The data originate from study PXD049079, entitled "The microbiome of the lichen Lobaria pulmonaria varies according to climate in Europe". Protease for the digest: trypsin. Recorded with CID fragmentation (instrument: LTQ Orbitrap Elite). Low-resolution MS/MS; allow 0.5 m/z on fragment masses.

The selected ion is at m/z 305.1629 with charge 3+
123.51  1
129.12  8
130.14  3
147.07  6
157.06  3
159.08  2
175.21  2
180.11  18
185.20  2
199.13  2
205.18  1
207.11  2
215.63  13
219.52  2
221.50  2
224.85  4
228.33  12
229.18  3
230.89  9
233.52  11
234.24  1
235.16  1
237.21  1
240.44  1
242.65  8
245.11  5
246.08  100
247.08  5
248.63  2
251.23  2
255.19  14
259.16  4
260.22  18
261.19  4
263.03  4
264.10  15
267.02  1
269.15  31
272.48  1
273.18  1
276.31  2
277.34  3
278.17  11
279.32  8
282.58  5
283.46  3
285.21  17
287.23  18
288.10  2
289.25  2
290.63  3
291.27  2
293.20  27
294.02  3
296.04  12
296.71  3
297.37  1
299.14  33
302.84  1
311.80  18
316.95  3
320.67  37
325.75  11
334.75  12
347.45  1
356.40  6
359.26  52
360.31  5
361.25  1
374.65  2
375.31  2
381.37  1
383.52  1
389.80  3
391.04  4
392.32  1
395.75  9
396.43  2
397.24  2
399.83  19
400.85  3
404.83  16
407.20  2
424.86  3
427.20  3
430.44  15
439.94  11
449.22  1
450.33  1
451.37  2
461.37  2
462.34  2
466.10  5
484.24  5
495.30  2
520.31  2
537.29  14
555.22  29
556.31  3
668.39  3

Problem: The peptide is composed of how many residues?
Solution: 9 residues long.

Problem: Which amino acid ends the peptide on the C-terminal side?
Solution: Lysine (K).

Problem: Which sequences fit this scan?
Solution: SSADGHIVK
Assignment confidence: 99%

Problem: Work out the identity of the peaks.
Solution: y3 = 359.26 | y3++ = 180.11 | y5++ = 277.34 | b6 = 555.22 | b6++ = 278.17 | y8-H2O++ = 404.83 | b2-H2O = 157.06 | b6-H2O++ = 269.15 | y2 or b3 = 246.08 | b7-H2O++ or y6-H2O++ = 325.75 | b7++ or y6++ = 334.75 | p-H2O+++ = 299.14 | y3 isotope = 360.31 | b6 isotope = 556.31